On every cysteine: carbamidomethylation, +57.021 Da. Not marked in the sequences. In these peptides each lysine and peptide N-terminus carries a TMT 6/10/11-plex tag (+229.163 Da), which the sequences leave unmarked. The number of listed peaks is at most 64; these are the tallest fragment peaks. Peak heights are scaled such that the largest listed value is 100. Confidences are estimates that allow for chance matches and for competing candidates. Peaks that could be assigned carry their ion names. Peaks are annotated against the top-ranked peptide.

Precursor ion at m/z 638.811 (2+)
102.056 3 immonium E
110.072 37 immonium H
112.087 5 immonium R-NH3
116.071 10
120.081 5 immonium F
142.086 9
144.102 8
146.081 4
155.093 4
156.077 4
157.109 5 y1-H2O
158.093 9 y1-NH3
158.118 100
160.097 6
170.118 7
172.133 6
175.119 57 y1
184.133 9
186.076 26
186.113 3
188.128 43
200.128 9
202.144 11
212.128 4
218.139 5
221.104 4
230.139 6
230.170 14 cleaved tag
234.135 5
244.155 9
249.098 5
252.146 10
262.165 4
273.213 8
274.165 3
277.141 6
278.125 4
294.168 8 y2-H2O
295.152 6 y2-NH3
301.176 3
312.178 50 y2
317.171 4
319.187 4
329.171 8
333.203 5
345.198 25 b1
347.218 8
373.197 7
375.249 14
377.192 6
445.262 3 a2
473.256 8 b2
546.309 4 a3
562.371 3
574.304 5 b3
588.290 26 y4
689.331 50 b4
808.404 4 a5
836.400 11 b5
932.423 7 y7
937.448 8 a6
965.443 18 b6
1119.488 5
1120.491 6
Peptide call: DQTDFEHR, almost certain, 99%
Modified residues: only the fixed ones | Molecular formula: C51[13C]4H82N15[15N]O19 | Theoretical neutral mass: 1275.6047 Da | Neutral mass: 1275.607 Da | Order not shown by the fragments: none

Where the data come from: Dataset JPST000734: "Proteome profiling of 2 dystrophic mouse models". Material from Mus musculus was analysed. Recorded for this sample: strain: C57BL/6 background; material: tibialis anterior muscle; health: mixed: healthy and Duchenne muscular dystrophy models; time: 16 weeks of age; multiplexed genotypes: wild type, mdx, mdx52 (3 mice each); fraction: IEF fraction 43. Proteins were proteolysed with trypsin. The instrument was Q Exactive, and the fragmentation method was HCD.